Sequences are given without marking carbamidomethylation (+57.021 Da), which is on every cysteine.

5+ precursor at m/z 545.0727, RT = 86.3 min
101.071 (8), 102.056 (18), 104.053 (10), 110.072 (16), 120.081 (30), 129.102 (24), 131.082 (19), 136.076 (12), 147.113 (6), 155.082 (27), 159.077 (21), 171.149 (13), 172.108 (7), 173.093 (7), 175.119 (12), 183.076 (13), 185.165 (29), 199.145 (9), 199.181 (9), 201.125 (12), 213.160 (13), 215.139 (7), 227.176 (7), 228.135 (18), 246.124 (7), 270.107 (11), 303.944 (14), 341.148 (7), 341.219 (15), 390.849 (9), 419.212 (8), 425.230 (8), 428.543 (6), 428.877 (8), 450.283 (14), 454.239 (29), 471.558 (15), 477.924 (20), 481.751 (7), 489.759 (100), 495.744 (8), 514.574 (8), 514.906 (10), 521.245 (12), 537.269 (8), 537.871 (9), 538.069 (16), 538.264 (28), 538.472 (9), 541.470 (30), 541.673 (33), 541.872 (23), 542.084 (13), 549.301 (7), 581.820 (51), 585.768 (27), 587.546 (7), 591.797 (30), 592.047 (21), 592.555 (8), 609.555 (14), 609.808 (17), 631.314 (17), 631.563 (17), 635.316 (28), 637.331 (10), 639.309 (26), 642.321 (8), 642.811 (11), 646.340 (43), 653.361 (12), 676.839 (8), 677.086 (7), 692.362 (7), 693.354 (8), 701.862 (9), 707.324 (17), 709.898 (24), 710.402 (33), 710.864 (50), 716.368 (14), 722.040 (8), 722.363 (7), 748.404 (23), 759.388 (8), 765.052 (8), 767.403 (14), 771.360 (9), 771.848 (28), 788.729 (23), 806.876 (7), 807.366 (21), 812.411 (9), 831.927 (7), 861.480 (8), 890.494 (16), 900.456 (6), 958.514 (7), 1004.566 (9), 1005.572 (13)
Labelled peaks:
175.119 → y1 +R
450.283 → y3 +KF
454.239 → y7^2+
489.759 → y8^2+ +A
581.820 → y10^2+ +AL
646.340 → y11^2+ +E
710.864 → y12^2+ +E
767.403 → y13^2+ +L
831.927 → y14^2+ +E
900.456 → y15^2+ +H
722.040 → y18^3+ +NHI
765.052 → y19^3+ +E
788.729 → y20^3+ +A
812.411 → y21^3+ +A
637.331 → y11-18^2+
701.862 → y12-18^2+
183.076 → b2-17
270.107 → b3-17
341.148 → b4-17
521.245 → b10-18^2+
585.768 → b11-18^2+
707.324 → b13-17^2+
771.360 → b14-18^2+
771.848 → b14-17^2+
806.876 → b15-18^2+
807.366 → b15-17^2+
101.071 → a1
172.108 → a2
541.470 → precursor-18^5+
541.673 → precursor-17^5+
131.082 → int(AS-28)
159.077 → int(AS)
102.056 → imm E
110.072 → imm H
120.081 → imm F
541.872 → precursor-17^5+ isotope
Likeliest peptide: QASAAENHIHELEEALAGERDKFR
Confidence: almost certain, 99%
PTMs: none | Molecular formula: C115H181N37O40 | Calculated mass: 2720.3267 Da | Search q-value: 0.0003 | Taxon: Mus musculus

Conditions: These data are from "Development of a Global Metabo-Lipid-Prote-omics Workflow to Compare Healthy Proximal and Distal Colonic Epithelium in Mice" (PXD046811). Sample: Mus musculus. Digestion enzyme: trypsin. How were the spectra acquired? On Q Exactive HF-X, using HCD.